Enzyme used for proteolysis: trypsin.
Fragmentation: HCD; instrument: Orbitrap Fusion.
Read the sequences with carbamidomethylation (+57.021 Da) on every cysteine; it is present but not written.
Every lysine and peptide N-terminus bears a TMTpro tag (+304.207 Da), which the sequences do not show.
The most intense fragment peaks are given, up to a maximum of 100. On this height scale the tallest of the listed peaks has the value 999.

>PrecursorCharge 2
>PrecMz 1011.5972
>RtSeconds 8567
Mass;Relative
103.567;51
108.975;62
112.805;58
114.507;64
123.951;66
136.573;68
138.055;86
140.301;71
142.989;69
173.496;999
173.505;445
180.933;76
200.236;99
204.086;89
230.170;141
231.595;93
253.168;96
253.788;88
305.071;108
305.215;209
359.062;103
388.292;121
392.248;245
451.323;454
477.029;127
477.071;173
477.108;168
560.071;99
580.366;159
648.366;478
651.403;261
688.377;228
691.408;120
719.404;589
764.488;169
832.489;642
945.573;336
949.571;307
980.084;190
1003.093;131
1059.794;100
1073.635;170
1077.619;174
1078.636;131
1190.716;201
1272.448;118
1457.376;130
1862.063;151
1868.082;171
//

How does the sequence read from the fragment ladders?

For the precursor at m/z 1011.5972 in charge state 2+, the neutral mass is 2021.180 Da.

Beginning at water plus a proton (19.018), read the y ions from the C-terminus:
y1 451.323: +432.305 = K(+304.21)
y2 580.366: +129.043 = E
y3 651.403: +71.037 = A
y4 764.488: +113.085 = L/I
y6 949.571: +185.083 = possibly A + N, or G + Q (order not shown)
y7 1077.619: +128.048 = Q
y8 1190.716: +113.097 = L/I
Last y ion to whole peptide (MH+): 831.47 = a stretch of undetermined residues

b series from the N-terminal end, starting value H+ (1.007):
b1 392.248: +391.241 = S with the terminal +304.21
b3 648.366: +256.118 = possibly Q + Q
b4 719.404: +71.038 = A
b5 832.489: +113.085 = L/I
b6 945.573: +113.084 = L/I
b7 1073.635: +128.062 = Q

Putting the steps together: S{256.118}ALLQ{185.083}LAEK. This is not a full sequence. L is written for L/I.

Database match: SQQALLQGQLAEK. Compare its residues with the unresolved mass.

QQ weighs 256.117, for the gap of 256.118.
GQ weighs 185.080, for the gap of 185.083.
The peptide's calculated mass is 2021.177 Da.

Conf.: secure
Annotated peaks: 832.489 b(5) | 719.404 b(4) | 648.366 b(3) | 451.323 y(1) | 945.573 b(6) | 949.571 y(6) | 651.403 y(3) | 392.248 b(1) | 305.215 intact tag | 1190.716 y(8) | 1077.619 y(7) | 1073.635 b(7) | 764.488 y(4) | 580.366 y(2) | 1003.093 prec-NH3^2 | 691.408 a(4)